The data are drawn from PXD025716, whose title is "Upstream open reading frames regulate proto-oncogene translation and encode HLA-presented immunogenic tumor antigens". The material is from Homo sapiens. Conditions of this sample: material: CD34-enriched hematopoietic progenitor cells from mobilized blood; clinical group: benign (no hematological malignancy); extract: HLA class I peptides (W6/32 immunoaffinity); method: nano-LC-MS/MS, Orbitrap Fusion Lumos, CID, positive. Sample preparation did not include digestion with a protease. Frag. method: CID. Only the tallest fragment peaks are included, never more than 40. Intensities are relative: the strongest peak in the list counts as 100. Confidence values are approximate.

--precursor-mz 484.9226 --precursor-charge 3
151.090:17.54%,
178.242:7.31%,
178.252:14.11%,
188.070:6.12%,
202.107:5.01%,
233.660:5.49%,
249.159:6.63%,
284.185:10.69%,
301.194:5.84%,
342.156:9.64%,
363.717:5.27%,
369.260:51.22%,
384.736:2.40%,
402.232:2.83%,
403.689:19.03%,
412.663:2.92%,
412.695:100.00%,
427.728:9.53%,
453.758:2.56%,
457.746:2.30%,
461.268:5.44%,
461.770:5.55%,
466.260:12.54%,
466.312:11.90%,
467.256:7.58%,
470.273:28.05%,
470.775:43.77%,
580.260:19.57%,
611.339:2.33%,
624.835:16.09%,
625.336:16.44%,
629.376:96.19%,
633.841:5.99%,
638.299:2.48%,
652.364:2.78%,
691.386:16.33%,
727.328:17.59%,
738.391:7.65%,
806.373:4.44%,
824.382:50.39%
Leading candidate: RVLPYPFTHHW (almost certain)
Modified residues: none; Mass error: -0.2 ppm; Explained intensity: 64%; Cleavages seen: 7 of 10; Species: Homo sapiens
Fragment ions:
ion	m/z
y2	342.156
y4	580.260
y5	727.328
y6	824.382
y6++	412.695
b3	369.260
b4	466.312
b4++	233.660
b5	629.376
b6++	363.717
b10++	624.835
y6-H2O	806.373
y6-H2O++	403.689
b10++ isotope	625.336